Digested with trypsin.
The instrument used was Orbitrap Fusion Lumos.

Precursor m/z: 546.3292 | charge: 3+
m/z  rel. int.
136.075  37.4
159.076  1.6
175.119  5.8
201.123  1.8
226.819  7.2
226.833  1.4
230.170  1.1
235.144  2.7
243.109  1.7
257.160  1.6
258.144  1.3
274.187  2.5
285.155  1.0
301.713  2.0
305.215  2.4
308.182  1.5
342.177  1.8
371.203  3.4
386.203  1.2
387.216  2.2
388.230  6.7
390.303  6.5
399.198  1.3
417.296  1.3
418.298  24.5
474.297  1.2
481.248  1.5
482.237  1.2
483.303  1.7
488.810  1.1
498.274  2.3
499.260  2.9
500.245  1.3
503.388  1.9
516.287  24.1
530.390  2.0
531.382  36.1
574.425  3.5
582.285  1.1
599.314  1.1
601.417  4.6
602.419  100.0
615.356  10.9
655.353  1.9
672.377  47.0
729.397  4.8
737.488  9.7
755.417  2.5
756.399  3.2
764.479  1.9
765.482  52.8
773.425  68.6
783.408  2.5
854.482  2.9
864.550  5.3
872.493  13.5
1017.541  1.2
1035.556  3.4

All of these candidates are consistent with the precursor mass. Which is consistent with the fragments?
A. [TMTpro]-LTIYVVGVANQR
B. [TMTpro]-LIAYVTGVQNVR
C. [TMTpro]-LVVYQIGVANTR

Option: B; peptide: [TMTpro]-LIAYVTGVQNVR. Matching the b and y ions to the spectrum gives 2 for A, 16 for B and 2 for C.

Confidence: very high, 99%
Assignments:
175.119: y1
274.187: y2
388.230: y3
516.287: y4
615.356: y5
308.182: y5²⁺
672.377: y6
773.425: y7
387.216: y7²⁺
872.493: y8
1035.556: y9
418.298: b1
531.382: b2
602.419: b3
765.482: b4
864.550: b5
257.160: y2-NH3
371.203: y3-NH3
498.274: y4-H2O
499.260: y4-NH3
655.353: y6-NH3
755.417: y7-H2O
756.399: y7-NH3
854.482: y8-H2O
1017.541: y9-H2O
390.303: a1
503.388: a2
574.425: a3
737.488: a4
159.076: TG internal
201.123: VT internal
243.109: QN internal
258.144: VTG internal
285.155: GVQ internal
342.177: VQN internal
386.203: TGVQ internal
399.198: GVQN internal
136.075: Imm-Y
305.215: tag ion